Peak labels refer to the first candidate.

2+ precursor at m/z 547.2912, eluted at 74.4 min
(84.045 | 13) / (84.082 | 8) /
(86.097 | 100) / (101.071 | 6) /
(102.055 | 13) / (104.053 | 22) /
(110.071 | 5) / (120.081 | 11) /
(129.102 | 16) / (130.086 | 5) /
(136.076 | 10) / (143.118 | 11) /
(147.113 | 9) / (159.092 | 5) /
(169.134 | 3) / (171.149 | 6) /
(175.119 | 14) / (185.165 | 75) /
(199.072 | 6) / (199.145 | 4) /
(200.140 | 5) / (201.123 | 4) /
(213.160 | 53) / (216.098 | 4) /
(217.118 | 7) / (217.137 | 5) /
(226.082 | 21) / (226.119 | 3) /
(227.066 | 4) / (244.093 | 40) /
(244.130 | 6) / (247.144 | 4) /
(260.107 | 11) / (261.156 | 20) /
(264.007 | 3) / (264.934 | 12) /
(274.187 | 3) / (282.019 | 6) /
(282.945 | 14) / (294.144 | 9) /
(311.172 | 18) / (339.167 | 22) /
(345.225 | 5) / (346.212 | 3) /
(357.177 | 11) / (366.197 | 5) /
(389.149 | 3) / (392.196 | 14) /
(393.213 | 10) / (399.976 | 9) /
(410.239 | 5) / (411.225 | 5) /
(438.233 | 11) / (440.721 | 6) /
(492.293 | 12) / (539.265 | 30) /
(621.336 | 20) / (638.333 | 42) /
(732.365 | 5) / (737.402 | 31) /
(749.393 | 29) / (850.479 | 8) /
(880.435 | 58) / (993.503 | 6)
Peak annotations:
y1 +K	147.113
y2 +N	261.156
y3 +M	392.196
y4 +F	539.265
y5 +V	638.333
y6 +V	737.402
y7 +I	850.479
b2 +EN	244.093
b3 +I	357.177
y1-H2O	129.102
y1-NH3	130.086
y2-NH3	244.130
b2-H2O	226.082
b2-NH3	227.066
b3-H2O	339.167
b4-H2O	438.233
a1	102.055
a2	216.098
internal-VV-CO	171.149
internal-IV-CO	185.165
internal-VV	199.145
internal-IV	213.160
internal-VF	247.144
internal-VVF	346.212
imm E-H2O	84.045
imm K-NH3	84.082
imm L/I	86.097
imm M	104.053
imm F	120.081
Matches:
* ENIVVFMNK (99%)
Chemical formula: C49H80N12O14S
Calculated mass: 1092.5638 Da
Mass error: +3.7 ppm
Bonds covered: 7 of 8
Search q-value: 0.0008
Residues the ladder does not order: E1-N2

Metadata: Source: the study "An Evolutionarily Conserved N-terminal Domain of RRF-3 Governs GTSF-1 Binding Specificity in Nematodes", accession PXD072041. The study covers Caenorhabditis briggsae and Pristionchus pacificus. Recorded for this sample: material: whole animals (gravid adults); genotype: wild type; treatment: IgG control (rabbit IgG); time: adult; extract: immunoprecipitation. The digest was prepared with trypsin. Instrument: Q Exactive Plus (fragmentation by HCD).